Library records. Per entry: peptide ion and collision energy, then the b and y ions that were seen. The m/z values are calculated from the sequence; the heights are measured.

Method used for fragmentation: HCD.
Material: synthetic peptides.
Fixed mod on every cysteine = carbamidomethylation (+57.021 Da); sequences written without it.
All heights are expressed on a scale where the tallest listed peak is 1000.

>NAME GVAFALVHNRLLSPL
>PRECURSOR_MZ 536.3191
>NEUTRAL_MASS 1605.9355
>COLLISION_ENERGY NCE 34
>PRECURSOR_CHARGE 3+
mass;Intensity;assignment
132.10;50;y1
157.10;680;b2
228.13;160;b3
229.15;1000;y2
316.19;250;y3
455.25;120;b9 2+
475.28;180;y8 2+
524.82;70;y9 2+
533.30;70;b10 2+
559.32;10;b6
581.36;70;y10 2+
589.84;40;b11 2+
616.88;160;y11 2+
646.39;50;b12 2+
689.90;40;b13 2+
690.41;160;y12 2+
698.46;50;y6
725.93;310;y13 2+
812.50;210;y7
909.49;30;b9
949.56;510;y8
1048.63;250;y9
1161.71;70;y10
1232.75;50;y11

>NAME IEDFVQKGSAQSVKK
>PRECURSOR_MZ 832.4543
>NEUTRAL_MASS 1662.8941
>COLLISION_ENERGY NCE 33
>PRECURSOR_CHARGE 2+
mass;Intensity;assignment
147.11;230;y1
243.13;450;b2
275.21;600;y2
358.16;980;b3
374.28;70;y3
461.31;200;y4
505.23;380;b4
530.81;50;y10 2+
580.34;90;y11 2+
589.37;90;y5
602.30;30;b11 2+
604.30;160;b5
645.82;50;b12 2+
653.88;300;y12 2+
660.40;100;y6
711.39;330;y13 2+
732.36;90;b6
747.44;130;y7
775.91;270;y14 2+
804.46;1000;y8
860.45;40;b7
917.47;60;b8
932.55;610;y9
1060.61;530;y10
1075.54;50;b10
1159.68;290;y11
1203.60;50;b11
1290.63;50;b12
1306.75;60;y12
1389.70;70;b13
1421.77;100;y13

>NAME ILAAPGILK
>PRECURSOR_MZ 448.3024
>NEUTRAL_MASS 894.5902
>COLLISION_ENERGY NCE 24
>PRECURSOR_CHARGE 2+
mass;Intensity;assignment
227.18;310;b2
260.20;10;y2
298.21;50;b3
369.25;20;b4
391.76;50;y8 2+
523.32;20;b6
527.36;160;y5
598.39;100;y6
669.43;1000;y7
782.51;170;y8

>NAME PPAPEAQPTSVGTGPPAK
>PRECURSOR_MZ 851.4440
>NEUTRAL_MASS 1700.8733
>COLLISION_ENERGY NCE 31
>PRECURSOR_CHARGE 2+
mass;Intensity;assignment
147.11;70;y1
195.11;210;b2
218.15;20;y2
266.15;650;b3
315.20;150;y3
363.20;30;b4
412.26;770;y4
469.28;430;y5
492.25;190;b5
563.28;130;b6
570.32;160;y6
627.35;370;y7
691.34;520;b7
718.87;520;y15 2+
726.41;100;y8
754.39;120;y16 2+
788.39;30;b8
802.92;360;y17 2+
813.45;100;y9
889.44;60;b9
914.49;30;y10
976.47;50;b10
1011.55;1000;y11
1075.54;140;b11
1132.56;70;b12
1139.61;120;y12
1210.64;130;y13
1233.61;70;b13
1290.63;260;b14
1339.69;20;y14
1436.74;330;y15
1507.78;80;y16

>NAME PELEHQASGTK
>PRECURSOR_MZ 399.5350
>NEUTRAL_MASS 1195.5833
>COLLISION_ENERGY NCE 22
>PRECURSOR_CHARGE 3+
mass;Intensity;assignment
147.11;235;y1
227.10;294;b2
248.16;29;y2
296.16;147;y6 2+
303.65;441;b5 2+
305.18;88;y3
340.19;59;b3
364.69;265;y7 2+
367.68;529;b6 2+
392.21;265;y4
403.20;206;b7 2+
429.21;118;y8 2+
446.71;59;b8 2+
463.25;588;y5
469.23;206;b4
475.22;118;b9 2+
485.75;853;y9 2+
525.75;118;b10 2+
550.27;1000;y10 2+
591.31;382;y6
606.29;265;b5
728.37;88;y7

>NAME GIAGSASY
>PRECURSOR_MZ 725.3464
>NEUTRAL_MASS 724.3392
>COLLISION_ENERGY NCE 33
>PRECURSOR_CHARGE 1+
mass;Intensity;assignment
171.11;350;b2
182.08;290;y1
242.15;320;b3
269.11;1000;y2
299.17;170;b4
340.15;120;y3
386.20;220;b5
427.18;40;y4
457.24;130;b6
484.20;60;y5
544.27;70;b7
555.24;120;y6

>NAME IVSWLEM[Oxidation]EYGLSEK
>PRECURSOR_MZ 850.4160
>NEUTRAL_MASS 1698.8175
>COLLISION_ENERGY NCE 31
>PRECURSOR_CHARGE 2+
mass;Intensity;assignment
147.11;220;y1
213.16;650;b2
276.16;60;y2
300.19;250;b3
363.19;420;y3
476.27;100;y4
486.27;150;b4
533.29;470;y5
607.78;150;y10 2+
696.36;420;y6
700.82;170;y11 2+
825.40;250;y7
972.43;520;y8
1004.48;50;b8
1101.48;1000;y9
1214.56;860;y10
1337.64;50;b11
1400.64;130;y11
1424.68;180;b12
1487.67;580;y12

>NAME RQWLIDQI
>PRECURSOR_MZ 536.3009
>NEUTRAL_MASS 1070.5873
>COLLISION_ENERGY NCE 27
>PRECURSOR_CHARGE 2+
mass;Intensity;assignment
132.10;180;y1
260.16;80;y2
285.17;80;b2
292.67;70;b4 2+
349.21;40;b5 2+
375.19;120;y3
406.72;40;b6 2+
471.25;140;b3
488.27;30;y4
584.33;640;b4
697.41;1000;b5
812.44;570;b6
940.50;390;b7

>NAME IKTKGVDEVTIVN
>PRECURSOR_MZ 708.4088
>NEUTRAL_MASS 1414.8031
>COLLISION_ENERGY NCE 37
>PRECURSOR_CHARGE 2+
mass;Intensity;assignment
133.06;333;y1
232.13;396;y2
242.19;375;b2
314.21;73;b6 2+
343.23;135;b3
371.73;52;b7 2+
436.25;271;b8 2+
446.26;31;y4
471.33;156;b4
485.78;240;b9 2+
528.35;42;b5
536.31;521;b10 2+
592.85;73;b11 2+
627.42;312;b6
742.45;240;b7
871.49;531;b8
970.56;531;b9
1071.60;1000;b10
1184.69;333;b11

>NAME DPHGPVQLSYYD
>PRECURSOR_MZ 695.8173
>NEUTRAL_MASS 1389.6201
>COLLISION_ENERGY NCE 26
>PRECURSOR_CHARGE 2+
mass;Intensity;assignment
134.04;20;y1
297.11;1000;y2
350.15;40;b3
366.18;50;b7 2+
407.17;20;b4
422.72;80;b8 2+
460.17;110;y3
466.24;160;b9 2+
547.20;50;y4
547.77;120;b10 2+
603.29;110;b6
629.30;70;b11 2+
638.30;20;y11 2+
660.29;30;y5
731.35;170;b7
788.35;20;y6
844.43;280;b8
931.46;350;b9
1094.53;730;b10
1257.59;10;b11

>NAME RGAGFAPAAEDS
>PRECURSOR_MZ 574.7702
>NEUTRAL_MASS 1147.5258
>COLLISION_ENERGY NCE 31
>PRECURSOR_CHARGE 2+
mass;Intensity;assignment
106.05;160;y1
221.08;440;y2
280.65;30;b6 2+
329.18;310;b7 2+
342.19;20;b4
350.12;50;y3
364.70;210;b8 2+
400.21;90;b9 2+
421.16;50;y4
464.74;20;b10 2+
489.26;130;b5
560.29;1000;b6
589.25;260;y6
657.35;20;b7
660.28;20;y7
728.38;650;b8
799.42;590;b9
928.46;490;b10
1043.49;60;b11

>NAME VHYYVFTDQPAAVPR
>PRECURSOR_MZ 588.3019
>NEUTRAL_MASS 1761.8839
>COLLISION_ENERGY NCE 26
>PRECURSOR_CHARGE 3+
mass;Intensity;assignment
175.12;10;y1
237.13;70;b2
272.17;100;y2
305.69;560;y6 2+
371.24;70;y3
400.20;80;b3
405.20;20;b6 2+
442.28;180;y4
455.73;30;b7 2+
513.24;40;b8 2+
513.31;210;y5
563.26;110;b4
610.37;1000;y6
662.33;310;b5
738.43;50;y7
746.37;10;b13 2+
809.40;210;b6
853.45;30;y8
910.45;70;b7
954.50;10;y9
1025.47;90;b8
1153.53;100;b9

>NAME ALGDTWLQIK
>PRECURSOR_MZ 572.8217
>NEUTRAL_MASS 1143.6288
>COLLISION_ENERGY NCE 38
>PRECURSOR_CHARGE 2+
mass;Intensity;assignment
147.11;320;y1
185.13;980;b2
242.15;560;b3
260.20;390;y2
344.21;10;y5 2+
357.18;50;b4
388.26;520;y3
458.22;30;b5
501.34;720;y4
644.30;40;b6
687.42;330;y5
757.39;20;b7
788.47;400;y6
903.49;140;y7
960.51;1000;y8
1073.60;30;y9